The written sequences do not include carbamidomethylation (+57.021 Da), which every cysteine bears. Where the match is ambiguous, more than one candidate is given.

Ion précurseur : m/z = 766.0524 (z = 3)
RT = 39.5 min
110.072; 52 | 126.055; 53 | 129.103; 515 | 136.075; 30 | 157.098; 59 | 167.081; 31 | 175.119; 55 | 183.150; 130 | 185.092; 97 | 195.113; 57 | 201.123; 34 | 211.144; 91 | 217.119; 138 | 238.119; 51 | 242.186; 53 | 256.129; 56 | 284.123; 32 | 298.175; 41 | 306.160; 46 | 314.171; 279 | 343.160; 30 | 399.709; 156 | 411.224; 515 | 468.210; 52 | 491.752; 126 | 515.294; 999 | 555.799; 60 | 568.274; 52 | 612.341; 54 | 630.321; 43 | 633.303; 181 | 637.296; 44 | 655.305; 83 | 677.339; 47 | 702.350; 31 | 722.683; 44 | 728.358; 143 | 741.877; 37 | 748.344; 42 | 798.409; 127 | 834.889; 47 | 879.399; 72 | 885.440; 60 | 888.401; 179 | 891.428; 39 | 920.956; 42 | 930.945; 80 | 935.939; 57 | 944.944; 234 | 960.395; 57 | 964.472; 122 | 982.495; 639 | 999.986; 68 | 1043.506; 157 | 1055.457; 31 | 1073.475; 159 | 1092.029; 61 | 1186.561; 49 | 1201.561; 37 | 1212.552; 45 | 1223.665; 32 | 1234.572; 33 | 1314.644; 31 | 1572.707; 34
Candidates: {"LPSASTEQSGDLKPSPADPGSVR": 0.99}
Modified residues: none
Elemental formula: C96H158N28O37
Calculated monoisotopic mass: 2295.1343 Da
Intensity explained: 57%
Bond coverage: 14 of 22
Protein: Zinc finger homeobox protein 3 (ZFHX3, Q15911)
Protein positions: 1333-1355
Observed mass: 2295.135 Da
Residues whose order the peaks leave open: T6-Q8, S9-D11, P16-A17, P19-V22
Assigned peaks:
110.072; 52 ? | 126.055; 53 ? | 129.103; 515 ? | 136.075; 30 ? | 157.098; 59 PS-CO internal | 167.081; 31 PS-H2O internal | 175.119; 55 y1 | 183.150; 130 a2 | 185.092; 97 PS internal | 195.113; 57 ? | 201.123; 34 ? | 211.144; 91 b2 | 217.119; 138 ? | 238.119; 51 PSA-H2O internal | 242.186; 53 LK internal | 256.129; 56 PSA internal | 284.123; 32 PAD internal | 298.175; 41 b3 | 306.160; 46 ? | 314.171; 279 ? | 343.160; 30 PSAS internal | 399.709; 156 y8^2 | 411.224; 515 ? | 468.210; 52 PSPAD internal | 491.752; 126 y10^2 | 515.294; 999 y5 | 555.799; 60 y11^2 | 568.274; 52 ? | 612.341; 54 y12^2 | 630.321; 43 y6 | 633.303; 181 ? | 637.296; 44 ? | 655.305; 83 ? | 677.339; 47 ? | 702.350; 31 ? | 722.683; 44 ? | 728.358; 143 y22^3 | 741.877; 37 y15^2 | 748.344; 42 ? | 798.409; 127 y8 | 834.889; 47 ? | 879.399; 72 ? | 885.440; 60 y9 | 888.401; 179 ? | 891.428; 39 b18^2 | 920.956; 42 y18^2 | 930.945; 80 b19-H2O^2 | 935.939; 57 ? | 944.944; 234 ? | 960.395; 57 ? | 964.472; 122 y19^2 | 982.495; 639 y10 | 999.986; 68 y20^2 | 1043.506; 157 y21^2 | 1055.457; 31 b11-H2O | 1073.475; 159 b11 | 1092.029; 61 y22^2 | 1186.561; 49 b12 | 1201.561; 37 ? | 1212.552; 45 ? | 1223.665; 32 y12 | 1234.572; 33 ? | 1314.644; 31 b13 | 1572.707; 34 ?

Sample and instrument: The biological source of the sample is Homo sapiens. Fragmentation mode: HCD.